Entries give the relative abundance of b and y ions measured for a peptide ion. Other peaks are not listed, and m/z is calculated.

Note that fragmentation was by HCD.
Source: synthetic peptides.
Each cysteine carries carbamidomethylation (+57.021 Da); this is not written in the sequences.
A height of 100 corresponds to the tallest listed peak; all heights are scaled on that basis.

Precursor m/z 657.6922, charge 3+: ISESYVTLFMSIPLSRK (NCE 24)
    147.113 | 2 (y1)
    201.123 | 26 (b2)
    300.695 | 2 (y5++)
    539.807 | 2 (y9++)
    596.350 | 5 (y10++)
    600.383 | 17 (y5)
    646.873 | 17 (y11++)
    696.408 | 24 (y12++)
    777.939 | 14 (y13++)
    800.499 | 5 (y7)
    821.455 | 40 (y14++)
    885.977 | 86 (y15++)
    929.493 | 100 (y16++)
    931.539 | 2 (y8)
    1078.608 | 2 (y9)

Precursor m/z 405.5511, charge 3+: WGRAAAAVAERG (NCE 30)
    216.614 | 3 (y4++)
    232.140 | 10 (y2)
    266.148 | 3 (y5++)
    271.645 | 2 (b5++)
    307.164 | 3 (b6++)
    361.183 | 15 (y3)
    400.209 | 6 (b3)
    432.220 | 100 (y4)
    471.246 | 1 (b4)
    514.783 | 50 (y11++)
    531.289 | 31 (y5)
    542.283 | 17 (b5)
    602.326 | 14 (y6)
    613.320 | 17 (b6)
    673.363 | 3 (y7)
    684.358 | 35 (b7)
    783.426 | 3 (b8)
    815.437 | 2 (y9)

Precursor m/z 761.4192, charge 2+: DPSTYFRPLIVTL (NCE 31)
    132.102 | 12 (y1)
    213.087 | 18 (b2)
    233.150 | 100 (y2)
    300.119 | 16 (b3)
    332.218 | 8 (y3)
    401.167 | 6 (b4)
    434.203 | 4 (b7++)
    482.730 | 4 (b8++)
    539.272 | 22 (b9++)
    564.230 | 5 (b5)
    595.814 | 28 (b10++)
    645.348 | 4 (b11++)
    655.439 | 3 (y6)
    695.872 | 6 (b12++)
    711.298 | 4 (b6)
    811.540 | 10 (y7)
    867.400 | 12 (b7)
    958.608 | 23 (y8)
    1077.536 | 27 (b9)
    1121.672 | 26 (y9)
    1190.620 | 53 (b10)
    1222.719 | 18 (y10)
    1289.689 | 41 (b11)
    1309.751 | 15 (y11)
    1390.737 | 2 (b12)

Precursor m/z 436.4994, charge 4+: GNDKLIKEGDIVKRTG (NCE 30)
    172.072 | 13 (b2)
    177.087 | 2 (y2)
    231.145 | 5 (y4++)
    280.679 | 16 (y5++)
    287.099 | 5 (b3)
    333.188 | 20 (y3)
    337.221 | 44 (y6++)
    368.212 | 10 (y10+++)
    394.735 | 3 (y7++)
    405.907 | 5 (y11+++)
    415.194 | 9 (b4)
    423.246 | 28 (y8++)
    428.238 | 5 (b12+++)
    443.601 | 8 (y12+++)
    449.753 | 3 (b8++)
    461.283 | 100 (y4)
    478.264 | 3 (b9++)
    486.300 | 41 (y13+++)
    487.767 | 62 (y9++)
    524.642 | 99 (y14+++)
    528.278 | 36 (b5)
    535.777 | 33 (b10++)
    551.814 | 97 (y10++)
    560.352 | 48 (y5)
    562.656 | 8 (y15+++)
    592.320 | 4 (b11++)
    608.356 | 30 (y11++)
    641.362 | 16 (b6)
    664.898 | 31 (y12++)
    673.436 | 8 (y6)
    728.946 | 2 (y13++)
    769.457 | 2 (b7)
    786.459 | 2 (y14++)
    788.462 | 3 (y7)
    845.484 | 12 (y8)
    974.527 | 11 (y9)
    1070.548 | 2 (b10)

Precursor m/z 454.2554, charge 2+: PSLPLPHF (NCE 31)
    166.086 | 4 (y1)
    185.092 | 36 (b2)
    298.176 | 8 (b3)
    303.145 | 21 (y2)
    305.671 | 4 (y5++)
    395.229 | 4 (b4)
    400.198 | 100 (y3)
    508.313 | 6 (b5)
    513.282 | 4 (y4)
    605.366 | 3 (b6)
    610.335 | 31 (y5)
    723.419 | 7 (y6)
    810.451 | 10 (y7)

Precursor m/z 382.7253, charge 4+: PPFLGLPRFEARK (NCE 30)
    147.113 | 7 (y1)
    187.629 | 3 (y3++)
    195.113 | 3 (b2)
    301.843 | 6 (y7+++)
    342.181 | 18 (b3)
    374.251 | 8 (y3)
    403.735 | 3 (y6++)
    445.263 | 1 (y11+++)
    452.262 | 100 (y7++)
    455.265 | 5 (b4)
    477.614 | 3 (y12+++)
    503.294 | 2 (y4)
    508.804 | 5 (y8++)
    512.287 | 33 (b5)
    537.314 | 24 (y9++)
    593.856 | 19 (y10++)
    650.362 | 4 (y5)
    667.391 | 20 (y11++)

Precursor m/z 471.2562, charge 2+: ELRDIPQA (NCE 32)
    218.114 | 7 (y2)
    257.635 | 1 (b4++)
    314.177 | 3 (b5++)
    315.166 | 16 (y3)
    362.703 | 12 (b6++)
    399.235 | 3 (b3)
    514.262 | 49 (b4)
    627.346 | 100 (b5)
    699.378 | 2 (y6)
    852.457 | 5 (b7)

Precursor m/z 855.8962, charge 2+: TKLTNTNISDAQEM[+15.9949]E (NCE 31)
    148.060 | 14 (y1)
    230.150 | 20 (b2)
    295.096 | 100 (y2)
    343.234 | 15 (b3)
    424.138 | 29 (y3)
    444.282 | 14 (b4)
    544.783 | 6 (b10++)
    552.197 | 13 (y4)
    558.325 | 11 (b5)
    580.301 | 4 (b11++)
    623.234 | 9 (y5)
    644.331 | 6 (b12++)
    659.372 | 9 (b6)
    708.852 | 13 (b13++)
    738.261 | 3 (y6)
    773.415 | 17 (b7)
    782.370 | 3 (b14++)
    825.293 | 11 (y7)
    886.499 | 34 (b8)
    938.377 | 3 (y8)
    973.531 | 10 (b9)
    1088.558 | 19 (b10)
    1159.595 | 17 (b11)
    1287.654 | 22 (b12)
    1416.697 | 17 (b13)

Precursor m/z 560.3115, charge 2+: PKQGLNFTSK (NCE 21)
    147.113 | 5 (y1)
    226.155 | 75 (b2)
    234.145 | 13 (y2)
    335.193 | 7 (y3)
    354.214 | 28 (b3)
    482.261 | 5 (y4)
    511.785 | 37 (y9++)
    524.319 | 7 (b5)
    596.304 | 10 (y5)
    638.362 | 2 (b6)
    766.409 | 42 (y7)
    785.430 | 2 (b7)
    886.478 | 6 (b8)
    894.468 | 100 (y8)
    973.510 | 8 (b9)
    1022.563 | 3 (y9)